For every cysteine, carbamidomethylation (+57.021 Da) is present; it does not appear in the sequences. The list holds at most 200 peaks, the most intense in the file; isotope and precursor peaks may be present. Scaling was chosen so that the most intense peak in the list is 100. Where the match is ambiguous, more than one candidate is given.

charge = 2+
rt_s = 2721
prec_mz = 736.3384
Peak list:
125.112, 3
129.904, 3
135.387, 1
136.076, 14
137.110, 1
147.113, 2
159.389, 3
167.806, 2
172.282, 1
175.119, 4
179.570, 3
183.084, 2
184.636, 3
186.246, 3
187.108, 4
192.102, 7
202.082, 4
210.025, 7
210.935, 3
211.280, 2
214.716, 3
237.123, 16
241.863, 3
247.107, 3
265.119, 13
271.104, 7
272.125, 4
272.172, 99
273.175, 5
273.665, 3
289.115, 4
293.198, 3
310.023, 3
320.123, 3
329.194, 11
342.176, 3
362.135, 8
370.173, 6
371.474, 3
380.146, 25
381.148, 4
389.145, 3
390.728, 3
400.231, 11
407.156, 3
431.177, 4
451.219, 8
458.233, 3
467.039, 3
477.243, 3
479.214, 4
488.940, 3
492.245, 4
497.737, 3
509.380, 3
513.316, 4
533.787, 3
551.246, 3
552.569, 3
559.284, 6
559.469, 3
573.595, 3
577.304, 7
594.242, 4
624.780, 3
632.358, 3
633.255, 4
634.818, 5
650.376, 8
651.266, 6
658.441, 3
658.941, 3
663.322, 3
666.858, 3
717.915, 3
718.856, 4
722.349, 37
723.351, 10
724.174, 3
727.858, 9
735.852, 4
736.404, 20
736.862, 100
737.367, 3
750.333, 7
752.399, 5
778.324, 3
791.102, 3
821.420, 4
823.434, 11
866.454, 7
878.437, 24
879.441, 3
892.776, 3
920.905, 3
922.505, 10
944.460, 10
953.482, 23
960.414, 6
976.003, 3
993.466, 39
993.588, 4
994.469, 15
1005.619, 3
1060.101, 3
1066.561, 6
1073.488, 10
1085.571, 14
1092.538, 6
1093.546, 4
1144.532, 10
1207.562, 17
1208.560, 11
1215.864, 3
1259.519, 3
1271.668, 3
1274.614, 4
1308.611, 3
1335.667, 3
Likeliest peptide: YTDVDGVYTADPR (firm, 99%)
PTMs: none | Formula: C64H94N16O24 | Mass error: -0.3 ppm | Matched intensity: 47% | Protein's organism: Dehalococcoides mccartyi | Residues whose order the peaks leave open: A10-D11
Marked peaks:
175.119 → y1
272.172 → y2
458.233 → y4
559.284 → y5
722.349 → y6
821.420 → y7
878.437 → y8
993.466 → y9
1092.538 → y10
1207.562 → y11
1308.611 → y12
265.119 → b2
380.146 → b3
479.214 → b4
594.242 → b5
651.266 → b6
750.333 → b7
370.173 → y3-17
247.107 → b2-18
362.135 → b3-18
633.255 → b6-18
237.123 → a2
451.219 → a4
272.125 → internal VDG
431.177 → internal TDVD
136.076 → imm Y
273.175 → y2 M+1
381.148 → b3 M+1
723.351 → y6 M+1
879.441 → y8 M+1
994.469 → y9 M+1
1093.546 → y10 M+1
1208.560 → y11 M+1
Likely interfering peptide: FGDSISTDHIAPGR/2 at m/z 736.86, with b3 320.123, y3 329.194, y4 400.231, b4 407.156, y5 513.316, y6 650.376, y8 866.454, y9 953.482, b9 960.414, y10 1066.561, b10 1073.488, b11 1144.532

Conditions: Derived from Dehalococcoides mccartyi CBDB1. Experimental condition: strain: CBDB1; material: cells; medium: carbonate-buffered synthetic medium with acetate, hydrogen and 1,2,3-trichlorobenzene. Protease: trypsin.